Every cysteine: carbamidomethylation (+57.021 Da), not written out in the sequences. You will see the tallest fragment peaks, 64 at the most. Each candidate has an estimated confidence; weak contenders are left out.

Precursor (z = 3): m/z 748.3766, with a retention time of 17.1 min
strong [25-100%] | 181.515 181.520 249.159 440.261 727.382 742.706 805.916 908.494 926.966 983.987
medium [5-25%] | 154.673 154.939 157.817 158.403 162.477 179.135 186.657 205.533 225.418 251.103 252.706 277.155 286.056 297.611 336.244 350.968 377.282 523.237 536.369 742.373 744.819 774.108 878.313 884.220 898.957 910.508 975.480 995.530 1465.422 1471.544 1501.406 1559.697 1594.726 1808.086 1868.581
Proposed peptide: IYNGNAGTSGGAGKSPSGGAVPPAR, probability 90%
Modified residues: none | Chemical formula: C94H151N31O33 | Theoretical neutral mass: 2242.1091 Da | Explained intensity: 39% | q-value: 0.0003
Marked peaks: 249.159 is a2 | 277.155 is b2 | 440.261 is y4 | 742.373 is precursor-H2O+++ | 742.706 is precursor-NH3+++ | 805.916 is y19++ | 908.494 is y10 | 926.966 is y22++ | 975.480 is y23-NH3++ | 983.987 is y23++ | 995.530 is y11 | 1559.697 is b18-NH3

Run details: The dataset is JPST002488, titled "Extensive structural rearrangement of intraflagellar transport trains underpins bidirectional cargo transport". The sample analysed here came from Chlamydomonas reinhardtii. The sample: strain: CC-4422 (dhc1b-3, mt+); genotype: dhc1b-3 temperature-sensitive dynein-2 heavy chain mutant; material: cilia; treatment: 34 °C for 10 hours, in situ DSSO cross-linking; medium: Tris-acetate-phosphate (TAP); extract: DSSO cross-linked peptides, size exclusion chromatography fraction; fraction: SEC C4. The proteins were cleaved with trypsin. Data were collected on Orbitrap Eclipse.